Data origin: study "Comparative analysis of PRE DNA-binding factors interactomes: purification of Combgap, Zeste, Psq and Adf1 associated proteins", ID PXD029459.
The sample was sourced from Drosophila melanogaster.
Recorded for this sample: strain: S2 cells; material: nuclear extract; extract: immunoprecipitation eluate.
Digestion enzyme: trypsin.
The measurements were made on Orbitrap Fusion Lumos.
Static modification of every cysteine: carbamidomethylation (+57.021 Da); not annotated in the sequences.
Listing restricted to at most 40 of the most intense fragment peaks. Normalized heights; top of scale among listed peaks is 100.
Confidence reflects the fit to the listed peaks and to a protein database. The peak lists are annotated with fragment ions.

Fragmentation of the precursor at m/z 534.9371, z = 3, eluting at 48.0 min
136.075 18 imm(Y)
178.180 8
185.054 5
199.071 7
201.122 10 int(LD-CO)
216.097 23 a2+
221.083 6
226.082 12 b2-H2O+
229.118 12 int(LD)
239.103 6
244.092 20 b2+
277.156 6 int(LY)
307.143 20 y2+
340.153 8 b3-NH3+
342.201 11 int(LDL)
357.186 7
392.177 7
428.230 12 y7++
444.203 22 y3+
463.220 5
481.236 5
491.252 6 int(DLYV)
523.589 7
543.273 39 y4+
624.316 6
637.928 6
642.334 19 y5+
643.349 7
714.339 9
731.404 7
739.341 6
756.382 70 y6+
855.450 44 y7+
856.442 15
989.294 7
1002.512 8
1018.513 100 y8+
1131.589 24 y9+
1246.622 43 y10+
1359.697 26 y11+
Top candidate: NELDLYVNVVHCK, probability 0.99
Formula: C70H111N19O22S; Mass error: +1.4 ppm; Bond coverage: 10 of 12; Species: Drosophila melanogaster